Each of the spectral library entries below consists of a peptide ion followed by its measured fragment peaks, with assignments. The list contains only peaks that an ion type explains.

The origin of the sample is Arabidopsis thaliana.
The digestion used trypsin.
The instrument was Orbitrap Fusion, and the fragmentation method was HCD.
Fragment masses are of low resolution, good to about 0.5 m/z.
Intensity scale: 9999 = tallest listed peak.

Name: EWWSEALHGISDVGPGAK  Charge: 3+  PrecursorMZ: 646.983
288.09: 4470 "a2"
298.04: 1423 "b2-H2O"
316.14: 1369 "b2"
372.17: 2107 "y4"
373.30: 522 "y4 M+1"
429.21: 2610 "y5"
430.32: 559 "y5 M+1"
484.27: 705 "b3-H2O"
519.49: 5322 "y11 2+"
528.34: 3305 "y6"
529.46: 726 "y6 M+1"
542.02: 937 "y16 3+"
611.64: 2695 "y13 2+"
666.93: 1222 "y14-H2O 2+"
676.26: 1276 "y14 2+"
690.26: 639 "a5"
719.59: 9999 "y15 2+"
730.38: 2700 "y8"
803.38: 927 "y16-H2O 2+"
812.77: 7289 "y16 2+"
843.36: 898 "y9"
900.42: 3718 "y10"
901.51: 2456 "y10 M+1"
1037.58: 2673 "y11"
1038.48: 1589 "y11 M+1"
1150.57: 665 "y12"
Reliability: almost certain

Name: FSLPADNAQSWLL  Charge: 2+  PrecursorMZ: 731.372
217.04: 2986 "b2-H2O"
235.05: 2351 "b2"
245.12: 9999 "y2"
330.20: 3236 "b3-H2O"
631.39: 2359 "b6"
646.34: 1558 "y5"
799.31: 1514 "b8-NH3"
944.51: 1482 "b9"
1013.46: 4616 "b10-H2O"
1014.39: 2498 "b10-H2O M+1"
1031.51: 2944 "b10"
Reliability: almost certain

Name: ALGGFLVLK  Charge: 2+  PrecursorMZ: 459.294
260.17: 2976 "y2"
359.32: 1022 "y3"
446.29: 1932 "b5"
447.30: 370 "b5 M+1"
472.52: 1116 "y4"
559.32: 837 "b6"
619.34: 555 "y5"
676.34: 778 "y6"
733.43: 9999 "y7"
734.38: 3869 "y7 M+1"
846.48: 491 "y8"
Reliability: almost certain